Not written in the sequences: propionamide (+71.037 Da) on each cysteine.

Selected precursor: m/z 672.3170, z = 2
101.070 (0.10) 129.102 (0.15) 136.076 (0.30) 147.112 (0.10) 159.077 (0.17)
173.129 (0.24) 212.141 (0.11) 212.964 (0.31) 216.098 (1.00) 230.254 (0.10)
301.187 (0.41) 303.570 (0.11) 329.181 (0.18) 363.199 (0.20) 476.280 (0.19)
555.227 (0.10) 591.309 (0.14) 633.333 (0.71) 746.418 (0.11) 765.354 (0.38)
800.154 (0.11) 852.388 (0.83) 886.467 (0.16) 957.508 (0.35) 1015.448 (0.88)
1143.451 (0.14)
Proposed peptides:
1) TGGLYSCDITSR [99%]
Elemental formula: C55H90N16O21S | Mass error: +0.5 ppm | Share of listed intensity explained: 62% | Bonds covered: 8 of 11 | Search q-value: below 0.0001 | Protein's organism: Bos taurus | Neutral mass: 1342.619 Da | Residues the ladder does not order: T1-G2, T10-R12
Fragment matches: y3 363.199, y4 476.280, y5 591.309, y6 765.354, y7 852.388, y8 1015.448, b2 159.077, b3 216.098, b4 329.181, a4 301.187, imm Y 136.076

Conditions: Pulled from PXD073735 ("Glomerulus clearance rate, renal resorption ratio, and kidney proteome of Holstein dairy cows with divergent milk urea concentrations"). Sample source (organism): Bos taurus. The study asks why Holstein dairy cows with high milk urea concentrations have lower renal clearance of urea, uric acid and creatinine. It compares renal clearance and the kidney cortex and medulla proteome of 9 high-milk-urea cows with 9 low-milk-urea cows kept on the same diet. The sample: strain: German Holstein; material: kidney cortex and medulla; medium: total mixed ration, 15% crude protein. The peptides come from proteins digested with trypsin. Spectra from Q Exactive HF.